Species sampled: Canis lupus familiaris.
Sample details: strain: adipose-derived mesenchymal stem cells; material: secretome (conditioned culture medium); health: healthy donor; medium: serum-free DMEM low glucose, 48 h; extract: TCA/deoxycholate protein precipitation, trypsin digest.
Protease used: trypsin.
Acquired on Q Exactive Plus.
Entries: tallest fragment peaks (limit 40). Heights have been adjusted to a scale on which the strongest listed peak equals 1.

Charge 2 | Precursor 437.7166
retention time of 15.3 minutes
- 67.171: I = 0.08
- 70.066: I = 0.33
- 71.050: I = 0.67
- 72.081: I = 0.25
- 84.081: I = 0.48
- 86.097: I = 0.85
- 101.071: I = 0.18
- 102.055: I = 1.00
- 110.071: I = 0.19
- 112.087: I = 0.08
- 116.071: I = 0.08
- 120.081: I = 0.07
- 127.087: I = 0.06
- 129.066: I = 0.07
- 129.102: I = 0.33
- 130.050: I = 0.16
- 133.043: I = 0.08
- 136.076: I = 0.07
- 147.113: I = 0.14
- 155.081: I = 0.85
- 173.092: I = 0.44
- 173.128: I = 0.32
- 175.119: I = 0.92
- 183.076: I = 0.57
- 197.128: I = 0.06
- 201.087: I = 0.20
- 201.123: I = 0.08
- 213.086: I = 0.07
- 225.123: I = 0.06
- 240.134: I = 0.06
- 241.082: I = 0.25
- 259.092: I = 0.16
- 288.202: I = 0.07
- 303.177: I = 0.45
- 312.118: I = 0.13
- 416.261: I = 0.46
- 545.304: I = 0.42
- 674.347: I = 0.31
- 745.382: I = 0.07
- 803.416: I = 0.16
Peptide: EAEELQR
Conf.: 99%
PTMs: none
Calculated mass: 873.4192 Da
Matched intensity: 58%
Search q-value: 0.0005
Source protein: Plectin (PLEC, A0A8I3N0L9)
Residues: 1468-1474
Neutral mass: 873.419 Da
Order not shown by the fragments: none
Marked peaks:
175.12  y1
303.18  y2
416.26  y3
545.30  y4
674.35  y5
745.38  y6
201.09  b2
183.08  b2-18
312.12  b3-18
102.06  a1
173.09  a2
241.08  internal EE-18
259.09  internal EE
86.10  imm. L/I
101.07  imm. Q
112.09  imm. R-17